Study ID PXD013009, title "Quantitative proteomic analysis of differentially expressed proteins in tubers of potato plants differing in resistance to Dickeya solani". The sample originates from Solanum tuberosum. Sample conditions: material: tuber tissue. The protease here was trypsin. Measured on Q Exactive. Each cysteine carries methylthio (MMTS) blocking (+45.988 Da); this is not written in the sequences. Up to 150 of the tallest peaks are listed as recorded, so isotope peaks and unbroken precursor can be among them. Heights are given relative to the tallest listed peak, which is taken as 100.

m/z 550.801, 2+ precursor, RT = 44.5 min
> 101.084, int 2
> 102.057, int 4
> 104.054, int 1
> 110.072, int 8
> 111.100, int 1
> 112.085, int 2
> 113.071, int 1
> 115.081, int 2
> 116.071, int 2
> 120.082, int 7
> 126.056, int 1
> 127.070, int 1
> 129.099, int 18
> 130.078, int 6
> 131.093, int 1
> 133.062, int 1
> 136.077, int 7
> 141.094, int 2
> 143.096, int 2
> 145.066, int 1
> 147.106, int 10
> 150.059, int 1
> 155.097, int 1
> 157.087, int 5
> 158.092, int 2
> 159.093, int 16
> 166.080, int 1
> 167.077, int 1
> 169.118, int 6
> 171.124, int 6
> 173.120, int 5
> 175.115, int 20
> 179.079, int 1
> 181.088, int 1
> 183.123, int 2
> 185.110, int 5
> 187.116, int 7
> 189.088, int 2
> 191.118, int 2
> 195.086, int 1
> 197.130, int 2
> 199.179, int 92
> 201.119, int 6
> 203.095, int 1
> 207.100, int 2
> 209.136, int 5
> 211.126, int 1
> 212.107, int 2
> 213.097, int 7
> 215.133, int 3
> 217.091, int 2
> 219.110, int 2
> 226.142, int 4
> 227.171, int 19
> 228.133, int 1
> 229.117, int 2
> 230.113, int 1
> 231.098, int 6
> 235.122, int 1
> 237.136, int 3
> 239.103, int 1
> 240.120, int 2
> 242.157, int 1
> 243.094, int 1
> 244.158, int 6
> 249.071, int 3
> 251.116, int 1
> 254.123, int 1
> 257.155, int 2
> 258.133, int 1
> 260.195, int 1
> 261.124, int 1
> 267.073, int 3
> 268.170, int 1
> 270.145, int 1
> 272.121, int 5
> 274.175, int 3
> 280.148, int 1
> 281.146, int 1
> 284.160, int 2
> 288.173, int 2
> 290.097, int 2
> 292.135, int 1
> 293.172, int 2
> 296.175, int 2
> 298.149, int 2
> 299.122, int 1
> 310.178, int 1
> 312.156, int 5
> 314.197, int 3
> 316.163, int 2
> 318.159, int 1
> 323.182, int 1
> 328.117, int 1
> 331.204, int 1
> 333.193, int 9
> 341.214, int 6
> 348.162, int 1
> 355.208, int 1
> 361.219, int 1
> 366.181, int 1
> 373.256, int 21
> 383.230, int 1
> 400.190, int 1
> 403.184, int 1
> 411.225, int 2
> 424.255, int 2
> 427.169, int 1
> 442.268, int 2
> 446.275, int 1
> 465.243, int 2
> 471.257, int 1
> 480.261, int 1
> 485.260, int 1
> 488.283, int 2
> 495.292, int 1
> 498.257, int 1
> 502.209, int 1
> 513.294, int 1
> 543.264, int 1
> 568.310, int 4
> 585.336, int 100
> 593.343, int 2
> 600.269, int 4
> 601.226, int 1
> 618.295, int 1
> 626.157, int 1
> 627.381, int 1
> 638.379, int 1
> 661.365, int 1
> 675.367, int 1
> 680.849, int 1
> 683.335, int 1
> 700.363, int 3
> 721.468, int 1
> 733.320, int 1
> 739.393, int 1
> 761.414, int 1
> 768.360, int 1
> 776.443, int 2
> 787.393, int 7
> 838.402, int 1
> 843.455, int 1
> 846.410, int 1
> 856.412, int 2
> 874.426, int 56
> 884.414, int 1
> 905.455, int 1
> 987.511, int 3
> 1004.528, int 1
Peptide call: LISSDPDVVR
Reliability: secure
Chemical formula: C47H81N13O17 | Intensity explained: 46% | Source protein: Copper ion binding protein (KY290_008295, A0ABQ7W7Z5) | Position in protein: 46-55 | Organism: Solanum tuberosum | Neutral mass: 1099.587 Da
Fragment annotation: y1-NH3 (158.092), a2 (199.179), internal SSD (290.097), y5²⁺ (293.172), internal PDV (312.156), y3 (373.256), b4-H2O (383.230), internal ISSD (403.184), internal PDVV (411.225), y4-NH3 (471.257), y4 (488.283), b5-H2O (498.257), y5-NH3 (568.310), y5 (585.336), y6-NH3 (683.335), y6 (700.363), y7 (787.393), y8-H2O (856.412), y8 (874.426), y9 (987.511)